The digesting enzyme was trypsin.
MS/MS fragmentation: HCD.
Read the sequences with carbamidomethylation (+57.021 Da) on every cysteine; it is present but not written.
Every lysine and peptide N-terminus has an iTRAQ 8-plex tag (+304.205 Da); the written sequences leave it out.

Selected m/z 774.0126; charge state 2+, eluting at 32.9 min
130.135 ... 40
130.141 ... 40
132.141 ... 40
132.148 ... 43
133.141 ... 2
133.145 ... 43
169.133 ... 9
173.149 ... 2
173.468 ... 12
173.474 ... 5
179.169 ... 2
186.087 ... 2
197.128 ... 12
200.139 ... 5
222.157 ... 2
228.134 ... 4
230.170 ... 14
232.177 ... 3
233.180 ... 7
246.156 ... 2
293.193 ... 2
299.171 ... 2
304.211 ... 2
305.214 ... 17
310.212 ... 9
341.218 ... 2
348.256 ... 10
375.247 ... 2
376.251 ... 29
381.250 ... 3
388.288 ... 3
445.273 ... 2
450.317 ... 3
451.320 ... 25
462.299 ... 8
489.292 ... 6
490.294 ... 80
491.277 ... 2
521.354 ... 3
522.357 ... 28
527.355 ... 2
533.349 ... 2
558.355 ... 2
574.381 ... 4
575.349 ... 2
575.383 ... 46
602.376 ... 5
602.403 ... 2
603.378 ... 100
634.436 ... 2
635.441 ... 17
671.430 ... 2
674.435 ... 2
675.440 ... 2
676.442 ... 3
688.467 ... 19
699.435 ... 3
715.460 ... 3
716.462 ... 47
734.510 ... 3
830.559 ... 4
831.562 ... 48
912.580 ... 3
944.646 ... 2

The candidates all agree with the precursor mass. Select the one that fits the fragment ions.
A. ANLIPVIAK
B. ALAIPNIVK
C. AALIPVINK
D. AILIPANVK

Final answer: A, ANLIPVIAK.

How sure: firm
Assignments:
int. PV-CO: 169.13
int. PV: 197.13
int. NL-CO: 200.14
int. NL: 228.13
cleaved tag: 305.21
int. IPV: 310.21
int. NLI: 341.22
a1: 348.26
b1: 376.25
int. PVIA: 381.25
y1: 451.32
a2: 462.30
b2: 490.29
y2: 522.36
a3: 575.38
b3: 603.38
y3: 635.44
a4: 688.47
b4-NH3: 699.44
b4: 716.46
y4: 734.51
y5: 831.56
b6: 912.58
y6: 944.65